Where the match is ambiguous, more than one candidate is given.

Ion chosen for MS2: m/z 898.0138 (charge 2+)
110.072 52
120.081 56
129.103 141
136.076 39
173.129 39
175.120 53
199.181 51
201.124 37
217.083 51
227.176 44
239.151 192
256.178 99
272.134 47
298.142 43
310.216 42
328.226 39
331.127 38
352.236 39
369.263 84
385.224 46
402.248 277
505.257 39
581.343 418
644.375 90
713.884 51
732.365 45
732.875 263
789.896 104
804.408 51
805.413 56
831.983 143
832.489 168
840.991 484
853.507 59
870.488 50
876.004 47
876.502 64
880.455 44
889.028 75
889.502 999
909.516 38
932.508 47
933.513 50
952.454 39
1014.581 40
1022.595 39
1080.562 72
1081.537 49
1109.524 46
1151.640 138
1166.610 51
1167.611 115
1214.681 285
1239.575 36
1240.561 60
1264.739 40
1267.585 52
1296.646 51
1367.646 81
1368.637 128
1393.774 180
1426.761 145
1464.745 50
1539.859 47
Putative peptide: VRIPDTVQIEIELRN (confidence 0.99)
Modified residues: none; Molecular formula: C78H135N23O25; Precursor error: +7.3 ppm; Bond coverage: 9 of 14; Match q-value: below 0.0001; Taxon: Methanococcus maripaludis
Ions assigned: 173.13 (int TV-CO), 201.12 (int TV), 239.15 (b2-NH3), 256.18 (b2), 272.13 (y2-NH3), 352.24 (b3-NH3), 369.26 (b3), 385.22 (y3-NH3), 402.25 (y3), 581.34 (b5), 644.38 (y5), 713.88 (y12 2+), 831.98 (b14 2+), 832.49 (b14 2+ M+1), 889.50 (prec-NH3 2+), 909.52 (b8), 1022.60 (b9), 1151.64 (b10), 1214.68 (y10), 1264.74 (b11), 1393.77 (b12), 1426.76 (y12)
Probably mixed in: SENPAESFKEAVMAAGR (2+, m/z 897.43): 175.12 (y1), 217.08 (b2), 331.13 (b3), 505.26 (y5), 804.41 (y8), 932.51 (y9), 1166.61 (y11)

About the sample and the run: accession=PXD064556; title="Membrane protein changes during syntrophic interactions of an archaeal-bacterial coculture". The study's record names Nitratidesulfovibrio vulgaris str. Hildenborough and Methanococcus maripaludis S2. Sample conditions: material: whole cells; medium: CCMA medium, anaerobic, 37 °C; time: stationary phase. Cleaved with trypsin. Fragment spectra were generated by HCD and measured on Orbitrap Exploris 480.